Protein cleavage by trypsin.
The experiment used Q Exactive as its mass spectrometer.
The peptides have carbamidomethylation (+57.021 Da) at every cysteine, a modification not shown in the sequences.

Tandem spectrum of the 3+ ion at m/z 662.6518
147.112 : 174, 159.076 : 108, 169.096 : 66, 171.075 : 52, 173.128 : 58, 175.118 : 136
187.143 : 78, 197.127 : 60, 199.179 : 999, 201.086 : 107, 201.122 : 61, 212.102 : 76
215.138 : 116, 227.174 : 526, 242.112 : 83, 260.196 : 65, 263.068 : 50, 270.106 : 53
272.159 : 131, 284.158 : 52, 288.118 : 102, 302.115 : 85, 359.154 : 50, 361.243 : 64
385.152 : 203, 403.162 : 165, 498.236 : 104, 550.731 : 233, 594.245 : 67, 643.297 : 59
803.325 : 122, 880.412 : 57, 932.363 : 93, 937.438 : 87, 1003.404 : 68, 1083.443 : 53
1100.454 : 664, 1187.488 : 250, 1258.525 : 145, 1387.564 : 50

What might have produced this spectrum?
#1 LILTSAEASPAECCQHAK (secure)

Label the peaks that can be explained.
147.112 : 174 [y1], 159.076 : 108 [int. SA], 169.096 : 66 [int. PA], 171.075 : 52 [unknown], 173.128 : 58 [unknown], 175.118 : 136 [unknown]
187.143 : 78 [int. LT-CO], 197.127 : 60 [int. LT-H2O], 199.179 : 999 [a2], 201.086 : 107 [int. AE], 201.122 : 61 [y2-NH3], 212.102 : 76 [unknown]
215.138 : 116 [int. LT], 227.174 : 526 [b2], 242.112 : 83 [unknown], 260.196 : 65 [unknown], 263.068 : 50 [unknown], 270.106 : 53 [int. SAE-H2O]
272.159 : 131 [unknown], 284.158 : 52 [unknown], 288.118 : 102 [int. SAE], 302.115 : 85 [unknown], 359.154 : 50 [int. SAEA], 361.243 : 64 [unknown]
385.152 : 203 [unknown], 403.162 : 165 [unknown], 498.236 : 104 [unknown], 550.731 : 233 [y9++], 594.245 : 67 [y10++], 643.297 : 59 [y5]
803.325 : 122 [y6], 880.412 : 57 [unknown], 932.363 : 93 [y7], 937.438 : 87 [unknown], 1003.404 : 68 [y8], 1083.443 : 53 [unknown]
1100.454 : 664 [y9], 1187.488 : 250 [y10], 1258.525 : 145 [y11], 1387.564 : 50 [y12]